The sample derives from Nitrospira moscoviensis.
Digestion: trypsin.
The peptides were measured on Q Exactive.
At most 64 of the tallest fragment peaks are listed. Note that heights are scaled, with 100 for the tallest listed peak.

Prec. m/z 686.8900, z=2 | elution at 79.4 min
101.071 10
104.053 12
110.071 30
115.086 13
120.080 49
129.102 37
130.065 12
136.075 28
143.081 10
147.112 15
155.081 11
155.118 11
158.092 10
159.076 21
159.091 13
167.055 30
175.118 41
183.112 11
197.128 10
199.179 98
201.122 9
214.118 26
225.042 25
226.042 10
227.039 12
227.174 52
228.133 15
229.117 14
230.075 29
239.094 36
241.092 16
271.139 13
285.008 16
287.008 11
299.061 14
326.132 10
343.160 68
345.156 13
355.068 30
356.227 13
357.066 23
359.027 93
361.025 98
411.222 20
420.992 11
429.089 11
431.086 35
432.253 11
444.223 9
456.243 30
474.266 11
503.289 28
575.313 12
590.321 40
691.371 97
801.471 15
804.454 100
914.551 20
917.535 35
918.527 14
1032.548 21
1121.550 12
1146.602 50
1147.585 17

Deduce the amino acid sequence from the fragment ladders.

Precursor at m/z 686.8900 and 2+, hence neutral mass 1371.765 Da.

The y series goes from the C-terminus, and its starting value is water plus a proton (19.018):
y1 175.118: +156.100 = R
y? 432.253: +257.135 = possibly A + W, or E + K, or R + T (order not shown)
y? 503.289: +71.036 = A
y? 590.321: +87.032 = S
y? 691.371: +101.050 = T
y? 804.454: +113.083 = L/I
y? 917.535: +113.081 = L/I
y? 1146.602: +229.067 = possibly D + N (order not shown)
Spacing between the final y ion and MH+: 226.17 = possibly L/I + L/I

b ions in order from the N-terminus, measured from a proton (1.007):
b2 227.174: +226.167 = possibly L/I + L/I
b4 456.243: +229.069 = possibly D + N (order not shown)

That gives [gap 226.167][gap 229.069]LLTSA[gap 257.135]R; these steps do not settle the rest. Each L may be isoleucine.

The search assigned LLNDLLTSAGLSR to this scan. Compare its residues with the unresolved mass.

226.167 Da is LL, whose residues add up to 226.168.
229.069 Da is ND, whose residues add up to 229.070.
257.135 Da is GLS, whose residues add up to 257.138.
Peptide mass: 1371.772 Da (calculated).

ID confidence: very high
Peak labels:
y1-NH3 158.092
y1 175.118
a2 199.179
b2 227.174
internal LND 343.160
y4 432.253
b4 456.243
y5 503.289
y6 590.321
y7 691.371
y8 804.454
y9 917.535
y11 1146.602